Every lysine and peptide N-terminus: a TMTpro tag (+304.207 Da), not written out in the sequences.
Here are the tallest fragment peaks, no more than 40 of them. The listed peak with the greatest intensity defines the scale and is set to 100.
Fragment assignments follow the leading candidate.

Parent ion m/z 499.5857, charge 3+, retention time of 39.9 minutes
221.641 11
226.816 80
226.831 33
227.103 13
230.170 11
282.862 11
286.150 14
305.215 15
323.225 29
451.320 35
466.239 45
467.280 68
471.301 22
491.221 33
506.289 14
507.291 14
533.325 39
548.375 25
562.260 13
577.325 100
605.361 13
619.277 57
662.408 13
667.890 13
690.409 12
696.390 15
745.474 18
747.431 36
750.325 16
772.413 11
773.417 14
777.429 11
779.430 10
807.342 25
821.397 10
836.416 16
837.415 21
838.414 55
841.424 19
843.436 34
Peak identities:
m/z 577.33: b3
m/z 619.28: y7
m/z 747.43: b5
m/z 491.22: y5
m/z 807.34: y9
m/z 750.33: y8
m/z 305.22: intact tag
m/z 562.26: y6
m/z 690.41: b4
Proposed peptides:
  ASNIGMGAGSGDR	near certain
Theoretical neutral mass: 1495.7374 Da
Precursor mass error: -1.4 ppm
Matched intensity: 29%
From protein: Uncharacterized protein (Bd2430, Q6MKG3)
Position in protein: 213-225
Taxon: Bdellovibrio bacteriovorus

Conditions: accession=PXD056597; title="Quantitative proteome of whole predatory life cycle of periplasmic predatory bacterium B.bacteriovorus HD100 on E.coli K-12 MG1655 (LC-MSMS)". Source organism: Bdellovibrio bacteriovorus HD100. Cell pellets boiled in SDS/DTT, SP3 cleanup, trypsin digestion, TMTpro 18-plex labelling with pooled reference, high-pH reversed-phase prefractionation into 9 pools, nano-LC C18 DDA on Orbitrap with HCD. The digesting enzyme was trypsin. Note that the instrument was Orbitrap Fusion Lumos.